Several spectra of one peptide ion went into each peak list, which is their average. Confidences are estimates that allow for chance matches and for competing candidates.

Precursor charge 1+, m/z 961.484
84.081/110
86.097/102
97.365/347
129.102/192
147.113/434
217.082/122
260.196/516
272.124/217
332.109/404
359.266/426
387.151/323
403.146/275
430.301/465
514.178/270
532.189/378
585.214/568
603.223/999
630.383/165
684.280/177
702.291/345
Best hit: SEDAEAVLK
Certainty: almost certain
Mods: none
Intensity explained: 95%
Backbone bonds with an ion: 7 of 8
Taxon: Escherichia coli
Interpreted peaks: 147.113 is y(1)+ +K | 260.196 is y(2)+ +L | 359.266 is y(3)+ +V | 430.301 is y(4)+ +A | 630.383 is y(6)+ +AE | 217.082 is b(2)+ +SE | 332.109 is b(3)+ +D | 403.146 is b(4)+ +A | 532.189 is b(5)+ +E | 603.223 is b(6)+ +A | 702.291 is b(7)+ +V | 129.102 is y(1)-H2O+ | 514.178 is b(5)-H2O+ | 585.214 is b(6)-H2O+ | 684.280 is b(7)-H2O+ | 272.124 is int AEA | 387.151 is int DAEA | 84.081 is Imm-K-NH3 | 86.097 is Imm-L/I

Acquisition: Sample species: Escherichia coli. Peptides were fragmented with HCD.